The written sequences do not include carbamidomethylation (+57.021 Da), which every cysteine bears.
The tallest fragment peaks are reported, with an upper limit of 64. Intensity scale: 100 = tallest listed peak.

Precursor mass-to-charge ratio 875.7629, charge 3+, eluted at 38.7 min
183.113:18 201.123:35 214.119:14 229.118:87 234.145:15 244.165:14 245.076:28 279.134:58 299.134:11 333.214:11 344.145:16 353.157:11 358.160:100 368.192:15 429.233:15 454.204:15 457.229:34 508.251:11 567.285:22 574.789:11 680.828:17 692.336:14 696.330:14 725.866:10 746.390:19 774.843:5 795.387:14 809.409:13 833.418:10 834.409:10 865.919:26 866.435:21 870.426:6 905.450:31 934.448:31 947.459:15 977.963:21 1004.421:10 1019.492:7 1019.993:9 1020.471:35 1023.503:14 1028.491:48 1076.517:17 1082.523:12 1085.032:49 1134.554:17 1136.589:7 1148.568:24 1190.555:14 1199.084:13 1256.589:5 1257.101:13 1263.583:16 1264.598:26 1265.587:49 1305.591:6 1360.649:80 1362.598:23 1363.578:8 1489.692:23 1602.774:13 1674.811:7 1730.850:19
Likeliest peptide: LDEVITSHGAIEPDKDNVRQEPY, probability 99%
Formula: C113H177N31O41 | Monoisotopic mass: 2624.2718 Da | Intensity explained: 69% | Backbone bonds with an ion: 17 of 22 | Species: Homo sapiens | Residues the ladder does not order: G9-A10, N17-V18, R19-E21, P22-Y23
Assignments: 279.134: y2 | 692.336: y5 | 905.450: y7 | 1020.471: y8 | 1148.568: y9 | 574.789: y9 2+ | 1263.583: y10 | 1360.649: y11 | 680.828: y11 2+ | 1489.692: y12 | 1602.774: y13 | 1730.850: y15 | 865.919: y15 2+ | 934.448: y16 2+ | 977.963: y17 2+ | 1028.491: y18 2+ | 1085.032: y19 2+ | 1134.554: y20 2+ | 1199.084: y21 2+ | 1256.589: y22 2+ | 229.118: b2 | 358.160: b3 | 457.229: b4 | 1023.503: b10 | 1136.589: b11 | 1019.492: y18-H2O 2+ | 1076.517: y19-NH3 2+ | 201.123: a2 | 429.233: a4 | 214.119: internal NV | 245.076: internal DE | 344.145: internal DEV | 353.157: internal SHGA | 1019.993: y18-H2O 2+ iso1 | 1257.101: y22 2+ iso1

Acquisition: Organism: Homo sapiens. The sample: clinical group: rheumatoid arthritis; material: CD4+ T cells; treatment: tocilizumab; time: 4 months; method: LC-MS/MS Q Exactive. Ions fragmented via HCD.